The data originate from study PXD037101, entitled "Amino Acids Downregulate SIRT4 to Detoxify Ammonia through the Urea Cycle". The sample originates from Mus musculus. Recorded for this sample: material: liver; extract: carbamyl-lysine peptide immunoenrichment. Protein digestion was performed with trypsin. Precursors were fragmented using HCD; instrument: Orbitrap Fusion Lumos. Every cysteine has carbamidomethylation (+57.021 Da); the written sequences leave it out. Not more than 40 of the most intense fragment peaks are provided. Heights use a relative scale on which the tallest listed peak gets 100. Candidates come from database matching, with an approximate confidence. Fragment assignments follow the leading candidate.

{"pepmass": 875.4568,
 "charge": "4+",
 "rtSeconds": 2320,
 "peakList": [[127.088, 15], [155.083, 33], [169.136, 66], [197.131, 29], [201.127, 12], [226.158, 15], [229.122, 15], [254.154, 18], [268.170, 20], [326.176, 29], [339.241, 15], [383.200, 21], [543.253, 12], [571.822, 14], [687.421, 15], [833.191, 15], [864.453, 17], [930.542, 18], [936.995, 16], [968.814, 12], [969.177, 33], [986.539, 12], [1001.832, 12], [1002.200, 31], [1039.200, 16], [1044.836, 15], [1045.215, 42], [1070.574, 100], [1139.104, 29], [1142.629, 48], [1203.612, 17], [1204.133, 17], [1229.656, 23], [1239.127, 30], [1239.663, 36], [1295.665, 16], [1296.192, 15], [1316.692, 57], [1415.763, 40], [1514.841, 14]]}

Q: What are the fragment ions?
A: 687.421 is y6, 930.542 is y8 +KD, 1142.629 is y10 +PD, 571.822 is y10^2+, 1229.656 is y11 +S, 1316.692 is y12 +S, 1415.763 is y13 +V, 1514.841 is y14 +V, 936.995 is y18^2+, 986.539 is y19^2+ +V, 1070.574 is y21^2+ +PA, 1139.104 is y22^2+ +H, 1203.612 is y23^2+ +E, 1239.127 is y24^2+ +A, 1295.665 is y25^2+ +L, 968.814 is y28^3+ +ENA, 1001.832 is y29^3+ +V, 268.170 is b3 +IGP, 127.088 is int(GP-28), 155.083 is int(GP), 169.136 is int(PV-28), 197.131 is int(PV), 201.127 is int(VE-28), 229.122 is int(VE), 254.154 is int(GPV), 326.176 is int(PVE)

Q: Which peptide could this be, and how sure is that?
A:
1. IGPVEVENALAEHPAVAESAVVSSPDKDRGEVVK (confident, 99%)

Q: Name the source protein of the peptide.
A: Acyl-coenzyme A synthetase ACSM1, mitochondrial (Acsm1, Q91VA0), residues 475 to 508.

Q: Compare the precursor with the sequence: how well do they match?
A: Taking 875.4573 as the calculated m/z, the error equals -0.6 ppm.

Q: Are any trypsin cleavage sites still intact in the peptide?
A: Number missed: 2, directly after K27 and R29.